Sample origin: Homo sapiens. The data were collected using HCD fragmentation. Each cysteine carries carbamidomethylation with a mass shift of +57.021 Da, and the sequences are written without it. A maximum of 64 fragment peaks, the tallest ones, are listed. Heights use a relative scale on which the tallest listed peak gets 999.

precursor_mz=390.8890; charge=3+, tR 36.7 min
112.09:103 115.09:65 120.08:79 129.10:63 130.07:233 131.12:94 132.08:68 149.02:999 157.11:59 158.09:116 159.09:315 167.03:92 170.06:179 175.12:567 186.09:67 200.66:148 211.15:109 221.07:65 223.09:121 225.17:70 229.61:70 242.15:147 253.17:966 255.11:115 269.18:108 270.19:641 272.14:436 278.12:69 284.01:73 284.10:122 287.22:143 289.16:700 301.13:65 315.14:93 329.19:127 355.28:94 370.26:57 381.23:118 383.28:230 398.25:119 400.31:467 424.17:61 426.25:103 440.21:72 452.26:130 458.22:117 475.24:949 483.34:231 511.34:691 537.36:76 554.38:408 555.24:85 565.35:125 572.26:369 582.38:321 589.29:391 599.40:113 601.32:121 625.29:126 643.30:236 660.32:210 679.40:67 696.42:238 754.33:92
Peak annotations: 175.12 y1, 289.16 y2, 475.24 y3, 589.29 y4, 660.32 y5, 270.19 b2, 383.28 b3, 511.34 b4, 582.38 b5, 696.42 b6, 157.11 y1-H2O, 158.09 y1-NH3, 272.14 y2-NH3, 458.22 y3-NH3, 229.61 y3-NH3²⁺, 572.26 y4-NH3, 643.30 y5-NH3, 253.17 b2-NH3, 565.35 b5-NH3, 679.40 b6-NH3, 355.28 a3, 483.34 a4, 554.38 a5, 186.09 internal AN, 242.15 internal LQ, 301.13 internal NW, 398.25 internal RLQ, 112.09 imm(R-NH3), 159.09 imm(W)
Top candidate: LRLQANWNR
Chance of being right: 0.99
Formula: C51H83N19O13
Calculated monoisotopic mass: 1169.6418 Da
Precursor error: +2.9 ppm
Observed mass: 1169.645 Da
Order not shown by the fragments: L1-R2